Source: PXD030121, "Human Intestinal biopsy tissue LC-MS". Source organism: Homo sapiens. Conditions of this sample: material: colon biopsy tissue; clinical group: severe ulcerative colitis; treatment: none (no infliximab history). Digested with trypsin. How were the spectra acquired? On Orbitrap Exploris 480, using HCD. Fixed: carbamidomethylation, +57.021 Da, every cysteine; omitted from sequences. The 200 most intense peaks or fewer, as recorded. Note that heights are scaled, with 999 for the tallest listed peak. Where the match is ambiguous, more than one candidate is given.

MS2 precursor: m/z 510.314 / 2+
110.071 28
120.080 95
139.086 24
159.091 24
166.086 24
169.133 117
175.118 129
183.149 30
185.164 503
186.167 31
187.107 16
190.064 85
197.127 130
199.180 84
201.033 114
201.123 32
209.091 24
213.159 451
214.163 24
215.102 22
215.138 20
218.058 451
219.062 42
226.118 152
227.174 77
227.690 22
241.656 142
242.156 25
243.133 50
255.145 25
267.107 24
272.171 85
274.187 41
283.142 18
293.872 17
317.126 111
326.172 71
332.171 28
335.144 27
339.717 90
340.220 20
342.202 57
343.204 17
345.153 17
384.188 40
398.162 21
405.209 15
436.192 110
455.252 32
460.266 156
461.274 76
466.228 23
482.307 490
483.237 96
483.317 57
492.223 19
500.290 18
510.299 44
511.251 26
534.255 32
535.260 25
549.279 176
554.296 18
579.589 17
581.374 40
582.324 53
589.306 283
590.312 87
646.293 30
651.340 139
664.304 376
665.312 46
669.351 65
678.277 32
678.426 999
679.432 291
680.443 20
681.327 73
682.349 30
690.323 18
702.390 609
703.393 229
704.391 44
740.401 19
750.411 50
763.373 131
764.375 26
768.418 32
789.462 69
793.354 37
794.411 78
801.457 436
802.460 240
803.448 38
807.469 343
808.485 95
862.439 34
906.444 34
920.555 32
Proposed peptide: VLEPVPLPR (99%)
Modified residues: none | Elemental formula: C48H82N12O12 | Calculated mass: 1018.6175 Da | Matched intensity: 38% | Taxon: Homo sapiens | Measured neutral mass: 1018.613 Da | Residues the ladder does not order: P6-L7
Annotated peaks: 175.118: y1, 272.171: y2, 482.307: y4, 241.656: y4++, 581.374: y5, 678.426: y6, 339.717: y6++, 807.469: y7, 920.555: y8, 213.159: b2, 342.202: b3, 255.145: y2-NH3, 789.462: y7-H2O, 185.164: a2, 326.172: internal EPV, 186.167: a2 iso1, 214.163: b2 iso1, 242.156: y4++ iso1, 340.220: y6++ iso1, 343.204: b3 iso1, 679.432: y6 iso1
Another precursor seems to contribute: VPTANVSVVDLTCR (3+), giving 197.127: b2, 549.279: y4, 582.324: b6, 664.304: y5, 669.351: b7, 763.373: y6, 768.418: b8, 862.439: y7